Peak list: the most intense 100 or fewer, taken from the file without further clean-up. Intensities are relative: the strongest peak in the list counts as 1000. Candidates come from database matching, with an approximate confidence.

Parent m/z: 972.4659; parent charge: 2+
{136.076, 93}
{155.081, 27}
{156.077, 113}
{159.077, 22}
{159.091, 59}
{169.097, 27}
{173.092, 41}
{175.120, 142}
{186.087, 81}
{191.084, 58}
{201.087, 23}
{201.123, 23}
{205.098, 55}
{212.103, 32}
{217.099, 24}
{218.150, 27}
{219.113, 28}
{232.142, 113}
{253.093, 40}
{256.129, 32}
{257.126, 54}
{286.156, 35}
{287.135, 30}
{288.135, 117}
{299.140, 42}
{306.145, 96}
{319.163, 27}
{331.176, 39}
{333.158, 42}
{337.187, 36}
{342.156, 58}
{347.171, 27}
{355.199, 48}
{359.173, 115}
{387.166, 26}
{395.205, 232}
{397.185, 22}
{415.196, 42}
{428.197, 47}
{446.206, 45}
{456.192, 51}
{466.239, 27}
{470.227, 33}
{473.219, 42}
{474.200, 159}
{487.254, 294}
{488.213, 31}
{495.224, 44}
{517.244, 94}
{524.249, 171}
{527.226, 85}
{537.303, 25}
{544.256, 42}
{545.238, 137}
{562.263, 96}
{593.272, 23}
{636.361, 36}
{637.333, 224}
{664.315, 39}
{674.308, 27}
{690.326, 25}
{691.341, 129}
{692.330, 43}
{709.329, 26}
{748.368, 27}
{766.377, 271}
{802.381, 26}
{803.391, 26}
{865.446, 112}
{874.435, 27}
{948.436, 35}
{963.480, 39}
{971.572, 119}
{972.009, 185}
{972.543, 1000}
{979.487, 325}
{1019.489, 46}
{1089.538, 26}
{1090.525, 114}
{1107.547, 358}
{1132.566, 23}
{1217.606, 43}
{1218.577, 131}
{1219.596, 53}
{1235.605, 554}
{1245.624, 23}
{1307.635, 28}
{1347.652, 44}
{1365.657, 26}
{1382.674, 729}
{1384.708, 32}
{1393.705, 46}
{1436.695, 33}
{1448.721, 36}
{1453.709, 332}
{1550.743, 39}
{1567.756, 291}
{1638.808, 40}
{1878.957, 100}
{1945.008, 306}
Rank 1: FGTANAFQQNVELEYGR (almost certain)
Chemical formula: C86H126N24O28
Calculated mass: 1942.9173 Da
Precursor error: -0.0 ppm
Share of listed intensity explained: 57%
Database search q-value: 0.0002
From protein: Aconitate hydratase (acnA, A0ABY3YWV9)
Position in protein: 131-147
Measured neutral mass: 1942.917 Da
Fragment matches:
m/z 136.076: Y immonium
m/z 155.081: int(TA-H2O)
m/z 159.077: int(GT)
m/z 173.092: int(TA)
m/z 175.120: y1
m/z 186.087: int(AN)
m/z 205.098: b2
m/z 219.113: int(AF)
m/z 232.142: y2
m/z 257.126: int(QQ)
m/z 287.135: int(TAN)
m/z 288.135: b3-H2O
m/z 306.145: b3
m/z 333.158: int(NAF)
m/z 347.171: int(AFQ)
m/z 359.173: b4-H2O
m/z 395.205: y3
m/z 473.219: b5-H2O
m/z 474.200: b5-NH3
m/z 524.249: y4
m/z 544.256: b6-H2O
m/z 545.238: b6-NH3
m/z 562.263: b6
m/z 637.333: y5
m/z 709.329: b7
m/z 748.368: y6-H2O
m/z 766.377: y6
m/z 865.446: y7
m/z 979.487: y8
m/z 1089.538: y9-H2O
m/z 1090.525: y9-NH3
m/z 1107.547: y9
m/z 1217.606: y10-H2O
m/z 1218.577: y10-NH3
m/z 1235.605: y10
m/z 1365.657: y11-NH3
m/z 1382.674: y11
m/z 1436.695: y12-NH3
m/z 1453.709: y12
m/z 1567.756: y13

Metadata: Source organism: Streptomyces rimosus subsp. rimosus. The sample: material: cells. Protease for the digest: trypsin. The experiment used Q Exactive HF as its mass spectrometer. Fragments with a clear isotope pattern were recalculated as singly charged ions.